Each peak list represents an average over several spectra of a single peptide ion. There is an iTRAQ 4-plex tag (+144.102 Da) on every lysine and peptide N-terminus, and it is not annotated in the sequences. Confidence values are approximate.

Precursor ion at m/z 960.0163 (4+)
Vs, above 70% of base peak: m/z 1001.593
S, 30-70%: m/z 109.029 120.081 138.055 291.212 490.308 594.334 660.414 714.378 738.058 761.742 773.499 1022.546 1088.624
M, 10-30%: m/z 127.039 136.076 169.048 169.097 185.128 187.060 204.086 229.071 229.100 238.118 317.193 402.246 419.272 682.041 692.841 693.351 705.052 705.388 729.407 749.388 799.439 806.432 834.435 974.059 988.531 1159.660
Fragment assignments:
mz,ion
291.212,y1
419.272,y2
490.308,y3
660.414,y5
773.499,y6
1001.593,y8
1088.624,y9
1159.660,y10
988.531,y18(2+)
317.193,b2
692.841,b11(2+)
749.388,b12(2+)
834.435,b14(2+)
402.246,y2-NH3
594.334,b5-H3PO4
1022.546,b18-H3PO4(2+)
169.097,internal AP
185.128,internal AL
229.100,internal PM
120.081,immonium F
693.351,b11(2+) M+1
Leading candidate: TAPPT[+79.9663]PTFLPHLIGPPIS[+79.9663]PAALALASPMIGLAQK
ID confidence: 80%
Close rivals: TAPPTPT[+79.9663]FLPHLIGPPIS[+79.9663]PAALALASPMIGLAQK (prob. 5%)
From protein: Nascent polypeptide-associated complex subunit alpha, muscle-specific form (Naca, P70670)
Location: 91-124

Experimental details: This one is from Mus musculus. Ions fragmented via HCD.